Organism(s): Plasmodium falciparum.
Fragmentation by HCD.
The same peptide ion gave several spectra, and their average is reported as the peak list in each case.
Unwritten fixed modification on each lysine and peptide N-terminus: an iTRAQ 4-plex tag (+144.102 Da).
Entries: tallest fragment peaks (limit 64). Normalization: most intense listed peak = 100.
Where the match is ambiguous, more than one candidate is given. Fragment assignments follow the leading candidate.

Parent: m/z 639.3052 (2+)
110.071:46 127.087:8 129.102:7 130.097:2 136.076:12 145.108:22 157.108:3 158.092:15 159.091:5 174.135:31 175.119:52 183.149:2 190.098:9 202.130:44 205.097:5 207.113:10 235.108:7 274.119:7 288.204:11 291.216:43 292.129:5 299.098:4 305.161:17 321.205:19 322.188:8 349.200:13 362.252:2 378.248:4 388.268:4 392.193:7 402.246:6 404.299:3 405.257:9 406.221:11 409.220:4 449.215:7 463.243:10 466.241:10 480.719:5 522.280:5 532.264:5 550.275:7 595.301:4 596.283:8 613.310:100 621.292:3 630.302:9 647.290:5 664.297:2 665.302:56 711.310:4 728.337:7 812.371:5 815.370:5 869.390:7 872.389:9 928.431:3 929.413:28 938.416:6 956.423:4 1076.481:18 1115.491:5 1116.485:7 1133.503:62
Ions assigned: y1 175.119; y2 322.188; y3 409.220; y4 466.241; y5 613.310; y6 728.337; y7 815.370; y8 872.389; y9 929.413; y10 1076.481; b1 202.130; b2 349.200; b3 406.221; b4 463.243; b5 550.275; b6 665.302; b7 812.371; b8 869.390; b9 956.423; y1-18 157.108; y1-17 158.092; y2-17 305.161; y3-17 392.193; y4-17 449.215; y5-18 595.301; y5-17 596.283; y6-17 711.310; b5-18 532.264; b6-18 647.290; b9-18 938.416; a1 174.135; a2 321.205; a5 522.280; a9 928.431; precursor-18(2+) 630.302; int(FG) 205.097; int(SF-28) 207.113; int(SF) 235.108; int(FGS-18) 274.119; int(FGS) 292.129; whole tag 145.108
Proposed peptides:
#1 GFGGSDFGSFR, firm, 99%
PTMs: only the fixed ones; Calculated monoisotopic mass: 1276.5958 Da; Intensity explained: 70%